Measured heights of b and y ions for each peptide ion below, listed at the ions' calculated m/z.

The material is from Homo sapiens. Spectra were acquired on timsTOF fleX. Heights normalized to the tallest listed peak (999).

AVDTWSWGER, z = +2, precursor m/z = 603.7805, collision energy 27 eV
286.140, 919 <b3>
387.187, 999 <b4>
547.262, 714 <y4>
573.267, 856 <b5>
634.294, 936 <y5>
660.299, 967 <b6>
820.374, 951 <y6>
921.421, 619 <y7>
1036.448, 872 <y8>

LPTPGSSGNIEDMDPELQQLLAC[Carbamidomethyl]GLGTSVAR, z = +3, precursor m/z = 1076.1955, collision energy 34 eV
345.224, 590 <y3>
432.257, 746 <y4>
460.735, 558 <y9++>
533.304, 474 <y5>
553.298, 234 <b6>
590.326, 999 <y6>
609.337, 58 <y12++>
703.410, 298 <y7>
760.431, 305 <y8>
793.938, 415 <y15++>
906.985, 558 <y17++>
920.462, 285 <y9>
924.479, 71 <b10>
991.499, 65 <y10>
1104.583, 292 <y11>
1168.548, 234 <b12>
1414.615, 221 <b14>

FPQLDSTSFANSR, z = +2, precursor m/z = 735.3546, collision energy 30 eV
373.187, 710 <b3>
376.194, 733 <y3>
486.271, 599 <b4>
594.299, 566 <y5>
601.298, 144 <b5>
681.331, 544 <y6>
789.378, 433 <b7>
869.411, 921 <y8>
876.410, 999 <b8>
984.438, 544 <y9>
1023.478, 866 <b9>
1097.522, 633 <y10>

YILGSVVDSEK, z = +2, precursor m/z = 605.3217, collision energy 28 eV
277.155, 604 <b2>
390.239, 588 <b3>
478.214, 459 <y4>
534.292, 709 <b5>
577.283, 419 <y5>
676.351, 387 <y6>
732.429, 620 <b7>
763.383, 475 <y7>
820.405, 999 <y8>
847.456, 72 <b8>
933.489, 926 <y9>
934.488, 169 <b9>
1046.573, 370 <y10>

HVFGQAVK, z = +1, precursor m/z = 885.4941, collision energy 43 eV
502.298, 850 <y5>
640.320, 792 <b6>
649.367, 999 <y6>
739.389, 643 <b7>
748.435, 517 <y7>

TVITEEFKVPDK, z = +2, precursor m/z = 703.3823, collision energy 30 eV
359.193, 999 <y3>
948.504, 488 <b8>
991.509, 588 <y8>
1047.572, 444 <b9>
1092.557, 555 <y9>
1205.641, 588 <y10>

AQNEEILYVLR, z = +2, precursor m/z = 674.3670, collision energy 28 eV
200.103, 719 <b2>
314.146, 466 <b3>
387.271, 866 <y3>
443.188, 986 <b4>
550.335, 906 <y4>
572.231, 999 <b5>
663.419, 813 <y5>
685.315, 639 <b6>
776.503, 573 <y6>
798.399, 266 <b7>
905.545, 293 <y7>
961.463, 906 <b8>
1034.588, 799 <y8>
1060.531, 679 <b9>
1148.631, 706 <y9>

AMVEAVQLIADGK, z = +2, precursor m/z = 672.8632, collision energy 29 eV
390.198, 531 <y4>
431.196, 495 <b4>
502.233, 549 <b5>
503.282, 927 <y5>
601.301, 522 <b6>
616.366, 891 <y6>
729.360, 180 <b7>
744.425, 297 <y7>
842.444, 693 <b8>
843.493, 333 <y8>
914.531, 288 <y9>
955.528, 306 <b9>
1026.565, 207 <b10>
1043.573, 999 <y10>
1141.592, 216 <b11>
1142.642, 639 <y11>

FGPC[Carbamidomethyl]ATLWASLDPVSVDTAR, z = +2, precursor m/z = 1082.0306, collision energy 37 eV
462.231, 999 <y4>
747.349, 760 <b7>
844.452, 253 <y8>
933.429, 127 <b8>
959.479, 859 <y9>
1004.466, 535 <b9>
1091.498, 619 <b10>
1319.609, 506 <b12>

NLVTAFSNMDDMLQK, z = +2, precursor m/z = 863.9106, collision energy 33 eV
327.203, 999 <b3>
388.255, 589 <y3>
428.250, 897 <b4>
519.296, 679 <y4>
646.356, 448 <b6>
749.350, 602 <y6>
847.431, 256 <b8>
880.390, 692 <y7>
978.471, 628 <b9>
994.433, 960 <y8>
1081.465, 410 <y9>
1093.498, 269 <b10>
1208.525, 282 <b11>
1228.534, 538 <y10>
1299.571, 615 <y11>
1400.618, 128 <y12>

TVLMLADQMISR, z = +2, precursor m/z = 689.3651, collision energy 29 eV
262.151, 588 <y2>
314.207, 663 <b3>
375.235, 546 <y3>
445.248, 999 <b4>
506.276, 579 <y4>
558.332, 588 <b5>
629.369, 697 <b6>
634.334, 630 <y5>
749.361, 655 <y6>
820.398, 764 <y7>
872.455, 277 <b8>
933.482, 848 <y8>
1003.495, 672 <b9>
1064.523, 353 <y9>
1116.579, 546 <b10>
1177.607, 386 <y10>